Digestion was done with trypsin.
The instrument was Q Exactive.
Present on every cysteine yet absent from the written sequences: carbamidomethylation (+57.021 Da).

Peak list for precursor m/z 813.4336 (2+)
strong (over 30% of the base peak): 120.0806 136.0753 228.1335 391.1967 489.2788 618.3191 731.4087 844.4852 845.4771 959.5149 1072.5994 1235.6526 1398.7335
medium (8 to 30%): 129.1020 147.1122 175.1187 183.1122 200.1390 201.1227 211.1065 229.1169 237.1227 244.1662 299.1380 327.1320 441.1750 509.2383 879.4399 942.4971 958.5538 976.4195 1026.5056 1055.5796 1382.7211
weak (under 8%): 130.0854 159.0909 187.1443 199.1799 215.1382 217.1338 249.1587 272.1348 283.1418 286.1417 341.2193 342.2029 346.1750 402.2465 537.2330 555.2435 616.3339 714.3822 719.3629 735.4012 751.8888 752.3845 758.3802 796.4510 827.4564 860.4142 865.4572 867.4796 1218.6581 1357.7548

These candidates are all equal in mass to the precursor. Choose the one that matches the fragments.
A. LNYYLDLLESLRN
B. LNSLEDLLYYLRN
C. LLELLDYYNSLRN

Choice A, LNYYLDLLESLRN.

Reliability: very high
Peak assignments: imm Y (136.0753), SL-H2O internal (183.1122), a2 (200.1390), SL internal (201.1227), b2-NH3 (211.1065), b2 (228.1335), LD internal (229.1169), y2-NH3 (272.1348), YY-CO internal (299.1380), YY internal (327.1320), LDL internal (342.2029), b3 (391.1967), y3 (402.2465), NYY internal (441.1750), y4 (489.2788), b4-NH3 (537.2330), YYLD internal (555.2435), y5 (618.3191), y6-NH3 (714.3822), y6 (731.4087), y7-NH3 (827.4564), y7 (844.4852), y8-NH3 (942.4971), y8 (959.5149), y9-NH3 (1055.5796), y9 (1072.5994), y10 (1235.6526), y11 (1398.7335)